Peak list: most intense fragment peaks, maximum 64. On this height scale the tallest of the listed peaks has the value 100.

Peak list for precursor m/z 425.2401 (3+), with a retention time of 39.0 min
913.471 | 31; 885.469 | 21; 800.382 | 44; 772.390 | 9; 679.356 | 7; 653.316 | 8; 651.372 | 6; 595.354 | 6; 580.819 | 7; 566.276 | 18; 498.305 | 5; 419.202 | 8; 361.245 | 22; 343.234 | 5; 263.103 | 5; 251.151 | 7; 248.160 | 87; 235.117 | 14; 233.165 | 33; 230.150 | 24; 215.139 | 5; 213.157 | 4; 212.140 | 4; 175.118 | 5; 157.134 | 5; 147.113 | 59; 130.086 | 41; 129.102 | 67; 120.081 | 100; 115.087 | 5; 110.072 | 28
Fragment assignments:
- y1, 147.113
- y2, 248.160
- y3, 361.245
- y4, 498.305
- y5, 595.354
- y9²⁺, 580.819
- b5, 679.356
- b7, 913.471
- y1-H2O, 129.102
- y1-NH3, 130.086
- y2-H2O, 230.150
- y3-H2O, 343.234
- a2, 233.165
- a7, 885.469
- int LT, 215.139
- int PH, 235.117
- int HL, 251.151
- int FD, 263.103
- int FDR, 419.202
- int FDRF, 566.276
- imm. H, 110.072
- imm. F, 120.081
Possible sequences: {"IFDRFPHLTK": 0.99}
PTMs: none
Formula: C61H92N16O14
Backbone bonds with an ion: 6 of 9
Measured neutral mass: 1272.698 Da

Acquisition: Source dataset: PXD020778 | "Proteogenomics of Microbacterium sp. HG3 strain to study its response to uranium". In terms of species, the sample is from Microbacterium sp. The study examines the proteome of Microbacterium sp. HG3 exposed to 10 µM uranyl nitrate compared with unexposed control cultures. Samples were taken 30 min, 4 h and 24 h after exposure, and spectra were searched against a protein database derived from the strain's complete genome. Sample details: strain: HG3. The digesting enzyme was trypsin. Tandem mass spectra were obtained on Q Exactive HF.